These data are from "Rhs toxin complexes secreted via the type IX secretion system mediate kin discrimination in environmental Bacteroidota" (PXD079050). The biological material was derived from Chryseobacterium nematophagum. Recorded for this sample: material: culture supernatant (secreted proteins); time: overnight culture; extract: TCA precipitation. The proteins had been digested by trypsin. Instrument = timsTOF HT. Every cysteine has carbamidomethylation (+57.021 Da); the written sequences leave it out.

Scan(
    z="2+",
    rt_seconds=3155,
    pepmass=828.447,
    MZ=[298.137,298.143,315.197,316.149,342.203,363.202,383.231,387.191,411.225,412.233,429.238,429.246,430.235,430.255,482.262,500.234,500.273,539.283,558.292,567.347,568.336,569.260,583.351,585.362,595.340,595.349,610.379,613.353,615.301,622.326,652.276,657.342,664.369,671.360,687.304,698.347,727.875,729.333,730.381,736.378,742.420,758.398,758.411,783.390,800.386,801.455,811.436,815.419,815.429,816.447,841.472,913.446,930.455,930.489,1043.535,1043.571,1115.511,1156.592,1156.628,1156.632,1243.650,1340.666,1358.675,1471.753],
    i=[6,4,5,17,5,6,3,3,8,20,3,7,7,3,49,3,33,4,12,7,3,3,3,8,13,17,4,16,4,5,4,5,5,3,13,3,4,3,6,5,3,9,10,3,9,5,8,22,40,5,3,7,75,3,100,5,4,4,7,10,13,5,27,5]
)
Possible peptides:
  AIIDSIIDGSIENAPK (prob. 0.99)
Mods: none
Share of listed intensity explained: 67%
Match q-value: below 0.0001
From protein: Phosphoenolpyruvate carboxykinase (ATP) (pckA, A0A3M7TBK3)
Organism: Chryseobacterium nematophagum
Observed mass: 1654.879 Da
Residues the ladder does not order: A1-I2, A14-K16
Fragment matches:
  315.20 y3
  429.25 y4
  558.29 y5
  671.36 y6
  758.40 y7
  815.43 y8
  930.46 y9
  1043.54 y10
  1156.63 y11
  1243.65 y12
  622.33 y12^2
  1358.68 y13
  1471.75 y14
  736.38 y14^2
  500.27 b5
  613.35 b6
  841.47 b8
  1340.67 y13-H2O
  727.88 y14-NH3^2
  482.26 b5-H2O
  595.35 b6-H2O
  585.36 a6
  298.14 internal-IDS-H2O
  316.15 internal-IDS
  342.20 internal-IID